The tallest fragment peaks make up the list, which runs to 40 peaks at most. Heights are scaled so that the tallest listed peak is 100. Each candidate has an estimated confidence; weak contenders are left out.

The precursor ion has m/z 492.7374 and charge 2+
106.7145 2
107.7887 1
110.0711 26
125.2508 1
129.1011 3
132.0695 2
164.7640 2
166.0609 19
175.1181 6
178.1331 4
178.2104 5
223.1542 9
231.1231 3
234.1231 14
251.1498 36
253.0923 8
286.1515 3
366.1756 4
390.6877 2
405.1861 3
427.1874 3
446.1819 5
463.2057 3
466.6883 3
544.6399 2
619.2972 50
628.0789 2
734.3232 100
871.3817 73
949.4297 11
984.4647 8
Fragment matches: 734.3232 is y6; 871.3817 is y7; 619.2972 is y5; 251.1498 is b2; 110.0711 is H immonium; 223.1542 is a2; 253.0923 is internal-HD; 984.4647 is precursor; 175.1181 is y1; 446.1819 is y3-17; 366.1756 is b3; 286.1515 is y2-17; 427.1874 is y7-18^2; 405.1861 is b4-18; 463.2057 is y3
What it could be:
* LHDGVC(+57.02)QR, probability 99%
Mods: carbamidomethylation on C6
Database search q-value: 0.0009
Measured neutral mass: 983.460 Da
Residues the ladder does not order: G4-V5, C6-Q7

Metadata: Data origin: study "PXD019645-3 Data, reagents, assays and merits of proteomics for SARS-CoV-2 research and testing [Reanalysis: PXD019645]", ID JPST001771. Proteins were digested with trypsin. Recorded on Orbitrap Fusion Lumos.